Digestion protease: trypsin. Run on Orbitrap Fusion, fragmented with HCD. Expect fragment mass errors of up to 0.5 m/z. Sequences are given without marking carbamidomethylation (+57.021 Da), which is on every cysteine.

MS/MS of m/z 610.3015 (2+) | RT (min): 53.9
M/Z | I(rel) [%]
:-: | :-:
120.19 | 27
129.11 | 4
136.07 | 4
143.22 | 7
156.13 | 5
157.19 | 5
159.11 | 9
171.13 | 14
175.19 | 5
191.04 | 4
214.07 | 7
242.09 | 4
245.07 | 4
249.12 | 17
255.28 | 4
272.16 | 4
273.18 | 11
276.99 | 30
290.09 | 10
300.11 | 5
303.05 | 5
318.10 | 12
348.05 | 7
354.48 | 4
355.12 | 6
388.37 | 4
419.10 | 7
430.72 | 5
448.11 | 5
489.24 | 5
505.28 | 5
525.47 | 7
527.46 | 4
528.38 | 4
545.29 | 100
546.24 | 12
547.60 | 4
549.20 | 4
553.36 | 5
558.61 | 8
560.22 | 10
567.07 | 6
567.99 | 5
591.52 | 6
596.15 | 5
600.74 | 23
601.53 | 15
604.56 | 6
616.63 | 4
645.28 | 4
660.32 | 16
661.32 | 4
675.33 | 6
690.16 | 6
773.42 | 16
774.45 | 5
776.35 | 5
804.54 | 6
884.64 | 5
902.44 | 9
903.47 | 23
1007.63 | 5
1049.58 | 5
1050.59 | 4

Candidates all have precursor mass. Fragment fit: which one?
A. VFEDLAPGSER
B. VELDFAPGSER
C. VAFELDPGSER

Option: C; peptide: VAFELDPGSER. For the b and y ions, the match counts are 7 for A, 7 for B and 13 for C.

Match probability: 99%
Assignments:
mz,ion
175.19,y(1)
448.11,y(4)
545.29,y(5)
273.18,y(5)++
660.32,y(6)
773.42,y(7)
902.44,y(8)
1049.58,y(9)
171.13,b(2)
318.10,b(3)
560.22,b(5)
675.33,b(6)
300.11,b(3)-H2O
143.22,a(2)
290.09,a(3)
120.19,imm(F)
546.24,y(5) iso1
661.32,y(6) iso1
774.45,y(7) iso1
1050.59,y(9) iso1